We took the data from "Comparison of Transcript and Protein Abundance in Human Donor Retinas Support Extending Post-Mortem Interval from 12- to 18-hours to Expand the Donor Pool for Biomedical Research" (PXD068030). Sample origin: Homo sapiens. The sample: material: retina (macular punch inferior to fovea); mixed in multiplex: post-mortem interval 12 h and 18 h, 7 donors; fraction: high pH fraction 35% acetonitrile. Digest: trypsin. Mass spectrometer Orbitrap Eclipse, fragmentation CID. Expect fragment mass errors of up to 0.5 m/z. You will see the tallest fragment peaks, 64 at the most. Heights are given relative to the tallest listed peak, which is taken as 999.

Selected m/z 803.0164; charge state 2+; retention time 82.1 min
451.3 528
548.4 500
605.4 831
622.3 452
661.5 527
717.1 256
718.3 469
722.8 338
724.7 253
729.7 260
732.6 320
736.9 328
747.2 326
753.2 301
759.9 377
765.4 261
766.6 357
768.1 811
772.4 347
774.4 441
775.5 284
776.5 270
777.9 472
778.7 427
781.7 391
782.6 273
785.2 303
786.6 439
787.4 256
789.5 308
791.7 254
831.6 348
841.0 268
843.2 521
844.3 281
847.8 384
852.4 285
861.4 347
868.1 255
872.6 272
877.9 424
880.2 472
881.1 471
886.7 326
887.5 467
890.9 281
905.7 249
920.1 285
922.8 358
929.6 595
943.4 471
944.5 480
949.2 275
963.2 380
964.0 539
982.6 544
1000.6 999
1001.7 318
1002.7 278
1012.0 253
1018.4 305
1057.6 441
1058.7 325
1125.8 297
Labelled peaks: 451.3 y1, 548.4 y2, 605.4 y3, 661.5 b3, 718.3 y4, 774.4 b4, 775.5 b4 13C, 831.6 y5, 887.5 b5, 944.5 y6, 1000.6 b6, 1001.7 b6 13C, 1057.6 b7, 1058.7 b7 13C
Best candidate: (+304.21)-LQDLLLGPK(+304.21)
Assignment confidence: low, 55%
Could also be: (+304.21)-NALDLLLPK(+304.21) (low, 45%)
Different peptides fit this precursor.